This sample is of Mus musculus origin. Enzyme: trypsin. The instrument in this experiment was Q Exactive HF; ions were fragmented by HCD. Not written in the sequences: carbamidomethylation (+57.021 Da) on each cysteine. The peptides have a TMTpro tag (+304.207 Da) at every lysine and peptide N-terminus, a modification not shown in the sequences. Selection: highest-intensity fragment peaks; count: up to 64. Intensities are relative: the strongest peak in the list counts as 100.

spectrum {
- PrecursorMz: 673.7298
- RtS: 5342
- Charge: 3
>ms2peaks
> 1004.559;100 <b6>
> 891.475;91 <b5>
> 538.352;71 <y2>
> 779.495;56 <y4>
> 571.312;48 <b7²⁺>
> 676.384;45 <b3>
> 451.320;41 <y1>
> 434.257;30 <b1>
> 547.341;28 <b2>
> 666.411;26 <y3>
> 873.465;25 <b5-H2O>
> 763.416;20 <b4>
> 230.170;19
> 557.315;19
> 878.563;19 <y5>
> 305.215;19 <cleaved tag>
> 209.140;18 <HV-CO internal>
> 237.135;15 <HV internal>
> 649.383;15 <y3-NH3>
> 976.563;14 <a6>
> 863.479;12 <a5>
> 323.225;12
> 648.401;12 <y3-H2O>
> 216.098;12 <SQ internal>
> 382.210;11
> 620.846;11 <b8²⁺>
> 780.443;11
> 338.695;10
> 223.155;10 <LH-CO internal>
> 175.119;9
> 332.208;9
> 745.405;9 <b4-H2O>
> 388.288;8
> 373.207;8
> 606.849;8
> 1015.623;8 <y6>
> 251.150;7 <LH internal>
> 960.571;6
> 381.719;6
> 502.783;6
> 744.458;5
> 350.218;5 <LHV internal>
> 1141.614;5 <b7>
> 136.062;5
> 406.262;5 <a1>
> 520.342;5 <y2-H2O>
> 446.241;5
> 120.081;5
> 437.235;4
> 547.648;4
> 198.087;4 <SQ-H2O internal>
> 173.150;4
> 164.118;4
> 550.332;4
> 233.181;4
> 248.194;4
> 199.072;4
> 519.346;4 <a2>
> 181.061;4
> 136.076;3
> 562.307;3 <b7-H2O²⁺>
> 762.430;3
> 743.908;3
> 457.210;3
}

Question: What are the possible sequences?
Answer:
1. ELESQLHVLQSK, 0.99

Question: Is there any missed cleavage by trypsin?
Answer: No, none.

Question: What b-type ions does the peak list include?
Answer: b1, b2, b3, b4, b5, b6, b7 and b8.